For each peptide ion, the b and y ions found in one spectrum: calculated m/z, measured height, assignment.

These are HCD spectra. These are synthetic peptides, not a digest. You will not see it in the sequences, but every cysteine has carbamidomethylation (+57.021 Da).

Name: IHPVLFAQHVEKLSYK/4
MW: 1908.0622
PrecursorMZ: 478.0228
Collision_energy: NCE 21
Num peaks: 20
147.1128 1 y1
251.1503 32 b2
255.6497 1 y4 2+
280.6814 1 b5 2+
354.2156 1 b6 2+
397.2082 1 y3
447.2714 10 b4
450.5786 6 y11 3+
502.2822 3 y8 2+
510.2922 1 y4
522.2929 8 b9 2+
553.6470 100 y14 3+
560.3555 9 b5
566.3115 7 y9 2+
599.3333 4 y15 3+
601.8300 19 y10 2+
675.3643 22 y11 2+
707.4239 1 b6
731.9062 13 y12 2+
781.4405 1 y13 2+

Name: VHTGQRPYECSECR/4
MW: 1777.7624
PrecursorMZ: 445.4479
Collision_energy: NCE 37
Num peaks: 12
175.1190 47 y1
237.1346 100 b2
335.1496 86 y2
338.1823 13 b3
340.1854 15 b6 2+
464.1922 46 y3
470.2434 13 b8 2+
534.7647 8 b9 2+
551.2242 43 y4
658.2960 4 b11 2+
711.2549 11 y5
722.8173 4 b12 2+

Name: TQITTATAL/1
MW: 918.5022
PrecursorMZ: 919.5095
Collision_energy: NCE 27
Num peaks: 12
203.1390 3 y2
230.1135 100 b2
304.1867 11 y3
343.1976 65 b3
444.2453 44 b4
476.2715 8 y5
545.2930 19 b5
577.3192 15 y6
616.3301 48 b6
690.4033 6 y7
717.3777 34 b7
788.4149 24 b8

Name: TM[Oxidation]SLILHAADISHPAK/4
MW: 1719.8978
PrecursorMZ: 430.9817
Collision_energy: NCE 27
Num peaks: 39
147.1128 20 y1
158.1050 10 y3 2+
218.1499 13 y2
226.6344 11 y4 2+
249.0903 30 b2
270.1505 4 y5 2+
315.2027 100 y3
326.6925 20 y6 2+
336.1224 6 b3
349.5174 24 y10 3+
384.2060 7 y7 2+
387.2121 11 y11 3+
406.7204 9 b7 2+
419.7245 11 y8 2+
424.9068 18 y12 3+
442.2390 3 b8 2+
449.2065 8 b4
452.2616 12 y4
455.2431 20 y9 2+
462.6015 20 y13 3+
469.5747 2 b13 3+
491.6122 38 y14 3+
523.7725 98 y10 2+
525.6047 2 b15 3+
535.2710 17 b10 2+
539.2936 34 y5
540.6240 6 y15 3+
562.2905 7 b5
580.3146 64 y11 2+
636.8566 90 y12 2+
652.3777 14 y6
675.3746 4 b6
693.3986 17 y13 2+
736.9146 7 y14 2+
767.4046 24 y7
838.4418 23 y8
909.4789 27 y9
1046.5377 6 y10
1069.5347 3 b10

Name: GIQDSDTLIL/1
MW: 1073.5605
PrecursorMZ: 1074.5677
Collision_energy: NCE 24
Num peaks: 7
299.1714 3 b3
501.2303 4 b5
616.2573 12 b6
717.3050 29 b7
830.3890 91 b8
904.4622 5 y8
943.4731 100 b9

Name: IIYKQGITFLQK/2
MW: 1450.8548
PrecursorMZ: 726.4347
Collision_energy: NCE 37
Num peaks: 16
147.1128 52 y1
227.1754 100 b2
275.1714 47 y2
388.2554 37 y3
531.8190 9 y9 2+
535.3239 14 y4
613.3506 12 y10 2+
636.3715 50 y5
646.3923 9 b5
703.4138 9 b6
806.4771 62 y7
816.4978 8 b7
917.5455 46 b8
934.5356 50 y8
1062.6306 13 y9
1225.6940 30 y10